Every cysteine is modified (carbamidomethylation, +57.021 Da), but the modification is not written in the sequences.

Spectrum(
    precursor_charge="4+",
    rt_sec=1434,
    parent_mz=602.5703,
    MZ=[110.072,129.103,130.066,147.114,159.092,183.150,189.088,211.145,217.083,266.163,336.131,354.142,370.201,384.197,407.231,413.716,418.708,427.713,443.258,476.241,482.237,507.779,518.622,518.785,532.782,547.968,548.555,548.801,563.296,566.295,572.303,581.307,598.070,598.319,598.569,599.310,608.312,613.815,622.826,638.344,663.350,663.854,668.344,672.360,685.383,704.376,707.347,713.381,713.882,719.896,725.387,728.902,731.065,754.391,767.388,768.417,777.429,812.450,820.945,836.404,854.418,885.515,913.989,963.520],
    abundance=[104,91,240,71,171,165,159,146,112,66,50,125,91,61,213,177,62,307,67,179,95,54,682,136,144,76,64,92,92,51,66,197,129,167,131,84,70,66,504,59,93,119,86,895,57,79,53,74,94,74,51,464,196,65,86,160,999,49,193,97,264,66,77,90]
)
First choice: SEHKVWSPLVTEEGKRHPYK 99%
Mods: none
Calculated monoisotopic mass: 2406.2444 Da
Precursor mass error: +3.2 ppm
Intensity explained: 85%
Bonds covered: 14 of 19
Measured neutral mass: 2406.252 Da
Fragment matches: {"110.072": "H immonium", "129.103": "y1-H2O", "147.114": "y1", "159.092": "W immonium", "183.150": "internal-PL-CO", "189.088": "a2", "211.145": "internal-PL", "217.083": "b2", "266.163": "internal-HK", "336.131": "b3-H2O", "354.142": "b3", "384.197": "b6^2", "407.231": "y3", "418.708": "b7-H2O^2", "427.713": "b7^2", "443.258": "y7^2", "476.241": "b8^2", "482.237": "b4", "507.779": "y8^2", "518.622": "y13^3", "532.782": "b9^2", "548.555": "y18^4", "548.801": "y18^4 iso1", "563.296": "b5-H2O", "572.303": "y9^2", "581.307": "b5", "598.070": "precursor-H2O^4", "598.319": "precursor-NH3^4", "598.569": "precursor-NH3^4 iso1", "613.815": "y10-H2O^2", "622.826": "y10^2", "663.350": "y11-H2O^2", "663.854": "y11-H2O^2 iso1", "672.360": "y11^2", "685.383": "y17^3", "719.896": "y12-H2O^2", "728.902": "y12^2", "731.065": "y18^3", "754.391": "b19^3", "767.388": "b6", "768.417": "y13-H2O^2", "777.429": "y13^2", "820.945": "y14^2", "836.404": "b7-H2O", "854.418": "b7", "885.515": "y7", "913.989": "y15^2", "963.520": "y16^2"}

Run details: The sample was taken from Homo sapiens. Digested with trypsin. The experiment used HCD for fragmentation.